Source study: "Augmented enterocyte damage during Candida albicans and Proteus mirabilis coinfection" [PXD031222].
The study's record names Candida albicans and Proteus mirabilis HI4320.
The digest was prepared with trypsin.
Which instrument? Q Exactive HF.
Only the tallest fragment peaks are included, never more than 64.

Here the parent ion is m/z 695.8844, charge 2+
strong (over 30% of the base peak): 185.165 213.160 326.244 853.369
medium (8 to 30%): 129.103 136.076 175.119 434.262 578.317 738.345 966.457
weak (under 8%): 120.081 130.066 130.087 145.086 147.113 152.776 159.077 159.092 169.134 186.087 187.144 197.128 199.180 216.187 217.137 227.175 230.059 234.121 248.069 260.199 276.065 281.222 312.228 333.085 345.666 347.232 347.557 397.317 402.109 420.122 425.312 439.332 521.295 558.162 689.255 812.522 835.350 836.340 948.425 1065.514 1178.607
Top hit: LVLVLN[Deamidated]C[Carbamidomethyl]GSSSLK
Estimated confidence: high, 99%
PTMs: deamidation on N6 and carbamidomethylation on C7
Monoisotopic mass: 1389.7538 Da
Intensity explained: 80%
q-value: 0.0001
Protein's organism: Proteus mirabilis
Peak assignments: 129.103 y(1)-H2O, 130.087 y(1)-NH3, 147.113 y(1), 185.165 a(2), 213.160 b(2), 248.069 internal-N[Deamidated]C[Carbamidomethyl]-CO, 260.199 y(2), 276.065 internal-N[Deamidated]C[Carbamidomethyl], 312.228 internal-VLV, 326.244 b(3), 333.085 internal-N[Deamidated]C[Carbamidomethyl]G, 347.232 y(3), 397.317 a(4), 420.122 internal-N[Deamidated]C[Carbamidomethyl]GS, 425.312 b(4), 434.262 y(4), 521.295 y(5), 578.317 y(6), 738.345 y(7), 835.350 y(8)-H2O, 836.340 y(8)-NH3, 853.369 y(8), 966.457 y(9), 1065.514 y(10), 1178.607 y(11)